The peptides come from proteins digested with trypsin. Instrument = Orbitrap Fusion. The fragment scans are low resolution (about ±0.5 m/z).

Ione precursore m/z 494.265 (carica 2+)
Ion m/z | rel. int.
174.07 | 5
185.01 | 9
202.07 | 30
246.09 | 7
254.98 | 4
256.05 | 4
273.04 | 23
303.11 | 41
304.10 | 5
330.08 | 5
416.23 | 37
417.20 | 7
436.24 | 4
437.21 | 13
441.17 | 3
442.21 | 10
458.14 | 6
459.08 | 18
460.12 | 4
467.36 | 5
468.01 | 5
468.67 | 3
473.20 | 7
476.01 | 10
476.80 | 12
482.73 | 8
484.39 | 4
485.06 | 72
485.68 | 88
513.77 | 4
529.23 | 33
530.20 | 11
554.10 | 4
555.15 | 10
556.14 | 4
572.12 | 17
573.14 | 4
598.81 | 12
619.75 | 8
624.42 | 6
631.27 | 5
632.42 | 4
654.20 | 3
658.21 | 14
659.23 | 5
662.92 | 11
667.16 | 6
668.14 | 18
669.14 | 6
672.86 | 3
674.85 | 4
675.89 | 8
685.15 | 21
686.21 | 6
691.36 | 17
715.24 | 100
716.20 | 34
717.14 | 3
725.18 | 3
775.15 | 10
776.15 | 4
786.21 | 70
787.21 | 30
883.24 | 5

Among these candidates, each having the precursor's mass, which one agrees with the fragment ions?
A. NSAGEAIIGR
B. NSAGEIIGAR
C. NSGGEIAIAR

B
Count of matched b and y ions: 11 for A, 14 for B and 5 for C.

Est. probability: 99%
Interpreted peaks: a2 (174.07), b2-17 (185.01), b2 (202.07), y2 (246.09), b3-18 (254.98), b3 (273.04), y3 (303.11), b4 (330.08), y4 (416.23), y4 13C (417.20), y9^2+ (437.21), b5-18 (441.17), b5 (459.08), b5 13C (460.12), parent-18^2+ (485.06), y5 (529.23), y5 13C (530.20), b6-18 (554.10), b6-17 (555.15), b6-17 13C (556.14), b6 (572.12), b6 13C (573.14), y6 (658.21), y6 13C (659.23), b7-18 (667.16), b7-17 (668.14), b7-17 13C (669.14), b7 (685.15), b7 13C (686.21), y7 (715.24), y7 13C (716.20), b8-17 (725.18), y8 (786.21), y8 13C (787.21)